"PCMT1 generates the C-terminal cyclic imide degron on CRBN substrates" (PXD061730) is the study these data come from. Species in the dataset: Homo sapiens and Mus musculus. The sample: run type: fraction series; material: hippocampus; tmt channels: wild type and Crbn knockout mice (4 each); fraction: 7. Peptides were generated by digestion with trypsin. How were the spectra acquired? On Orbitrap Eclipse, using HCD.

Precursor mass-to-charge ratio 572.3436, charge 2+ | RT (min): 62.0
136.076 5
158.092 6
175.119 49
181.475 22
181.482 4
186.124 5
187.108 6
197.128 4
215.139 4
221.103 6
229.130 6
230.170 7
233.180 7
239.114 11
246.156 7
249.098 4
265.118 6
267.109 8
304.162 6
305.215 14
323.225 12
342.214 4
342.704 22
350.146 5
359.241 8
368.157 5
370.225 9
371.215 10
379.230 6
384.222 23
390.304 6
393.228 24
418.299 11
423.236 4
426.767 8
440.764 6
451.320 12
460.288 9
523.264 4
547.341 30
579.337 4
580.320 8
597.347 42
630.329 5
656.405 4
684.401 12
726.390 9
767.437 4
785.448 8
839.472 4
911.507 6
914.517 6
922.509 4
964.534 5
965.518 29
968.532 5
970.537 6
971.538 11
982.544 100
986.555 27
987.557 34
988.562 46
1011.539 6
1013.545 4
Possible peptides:
* (tmtpro)-LEHTLAR, 99%
Molecular formula: C44[13C]7H87N13[15N]2O14
Monoisotopic mass: 1142.6732 Da
Labelled peaks: [(158.092, "y1-NH3"), (175.119, "y1"), (229.130, "y2-NH3"), (246.156, "y2"), (305.215, "cleaved tag"), (342.214, "y3-NH3"), (350.146, "EHT-H2O internal"), (359.241, "y3"), (368.157, "EHT internal"), (384.222, "b4-H2O²⁺"), (390.304, "a1"), (393.228, "b4²⁺"), (418.299, "b1"), (423.236, "HTLA internal"), (440.764, "b5-H2O²⁺"), (460.288, "y4"), (547.341, "b2"), (579.337, "y5-H2O"), (580.320, "y5-NH3"), (597.347, "y5"), (656.405, "a3"), (684.401, "b3"), (726.390, "y6"), (767.437, "b4-H2O"), (785.448, "b4")]